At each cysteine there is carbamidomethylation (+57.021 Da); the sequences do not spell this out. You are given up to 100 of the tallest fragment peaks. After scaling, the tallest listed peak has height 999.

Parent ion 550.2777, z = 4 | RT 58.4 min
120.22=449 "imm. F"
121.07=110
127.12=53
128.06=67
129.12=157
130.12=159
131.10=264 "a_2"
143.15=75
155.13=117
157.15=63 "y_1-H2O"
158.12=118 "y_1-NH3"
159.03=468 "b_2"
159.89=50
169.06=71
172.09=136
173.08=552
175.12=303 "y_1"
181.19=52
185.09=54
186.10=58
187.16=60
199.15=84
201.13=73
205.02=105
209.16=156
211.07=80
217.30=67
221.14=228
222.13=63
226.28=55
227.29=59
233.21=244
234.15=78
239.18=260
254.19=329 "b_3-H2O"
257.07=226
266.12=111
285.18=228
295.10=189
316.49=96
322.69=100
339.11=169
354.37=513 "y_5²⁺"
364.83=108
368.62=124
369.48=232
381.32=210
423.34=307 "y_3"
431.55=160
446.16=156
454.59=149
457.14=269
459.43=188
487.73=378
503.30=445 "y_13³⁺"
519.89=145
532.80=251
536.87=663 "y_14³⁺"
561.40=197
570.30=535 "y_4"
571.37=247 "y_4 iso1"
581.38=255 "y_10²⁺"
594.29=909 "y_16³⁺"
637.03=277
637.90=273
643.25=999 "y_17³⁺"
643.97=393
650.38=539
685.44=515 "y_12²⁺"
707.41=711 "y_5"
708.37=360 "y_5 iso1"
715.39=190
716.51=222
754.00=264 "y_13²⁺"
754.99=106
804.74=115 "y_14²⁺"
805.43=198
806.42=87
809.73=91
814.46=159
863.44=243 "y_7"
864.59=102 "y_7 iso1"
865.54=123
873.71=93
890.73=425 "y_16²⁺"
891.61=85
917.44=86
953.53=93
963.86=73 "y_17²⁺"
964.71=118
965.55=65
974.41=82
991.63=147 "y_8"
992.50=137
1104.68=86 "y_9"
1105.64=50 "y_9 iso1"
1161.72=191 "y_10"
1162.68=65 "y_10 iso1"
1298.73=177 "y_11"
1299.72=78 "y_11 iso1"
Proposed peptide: ASLFGDTHAHGIQGVHFFTR
Conf.: 0.99
Modified residues: none; Monoisotopic mass: 2197.0817 Da; Matched intensity: 50%; Protein: methylmalonate-semialdehyde dehydrogenase (CoA acylating) (MSMEI_2387, I7FBH2); Position in protein: 454-473

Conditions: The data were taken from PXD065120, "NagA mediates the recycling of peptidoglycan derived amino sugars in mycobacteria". The material is from Mycolicibacterium smegmatis. The sample: material: whole cells; medium: Middlebrook 7H9; time: mid-exponential phase (OD600 0.8); genotype: wild type. Proteolysis: trypsin. Acquired on Orbitrap Fusion. Expect fragment mass errors of up to 0.5 m/z.